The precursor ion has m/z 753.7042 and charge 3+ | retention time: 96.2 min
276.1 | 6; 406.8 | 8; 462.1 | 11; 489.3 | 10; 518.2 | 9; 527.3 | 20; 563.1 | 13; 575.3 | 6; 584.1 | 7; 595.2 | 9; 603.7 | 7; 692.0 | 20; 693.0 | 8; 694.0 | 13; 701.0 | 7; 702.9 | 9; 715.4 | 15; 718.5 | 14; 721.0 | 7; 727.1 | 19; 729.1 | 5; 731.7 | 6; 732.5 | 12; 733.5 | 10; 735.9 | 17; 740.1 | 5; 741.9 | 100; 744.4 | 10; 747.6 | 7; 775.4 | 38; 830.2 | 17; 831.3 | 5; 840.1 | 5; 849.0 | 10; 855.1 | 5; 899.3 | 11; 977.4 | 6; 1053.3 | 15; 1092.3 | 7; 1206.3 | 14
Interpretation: (tmt)-ITVESAFDNPTYETGETR [secure, 99%]
Formula: C95[13C]4H152N23[15N]O36; Error: +0.1 ppm; Intensity explained: 71%; Source protein: Isoform 2 of Seizure protein 6 (Sez6, Q7TSK2-2); Neutral mass: 2258.091 Da
Ion assignments:
ion	m/z
y2	276.1
y4	462.1
y5	563.1
y6	692.0
y7	855.1
y9	1053.3
y9 2+	527.3
y10 2+	584.1
y12 2+	715.4
b6	830.2
b7	977.4
b7 2+	489.3
b8	1092.3
b9	1206.3
b9 2+	603.7
b11 2+	702.9
b13 2+	849.0
y9-H2O 2+	518.2
y13-H2O 2+	741.9
b12-H2O 2+	775.4
b14 2+ or y16-H2O 2+	899.3
parent-H2O 3+	747.6
y6 isotope	693.0
b6 isotope	831.3

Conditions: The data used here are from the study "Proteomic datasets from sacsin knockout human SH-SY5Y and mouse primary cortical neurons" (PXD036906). Taxonomy: Mus musculus. Protease for the digest: trypsin. The fragments were produced by CID. Fragment tolerance: 0.5 m/z.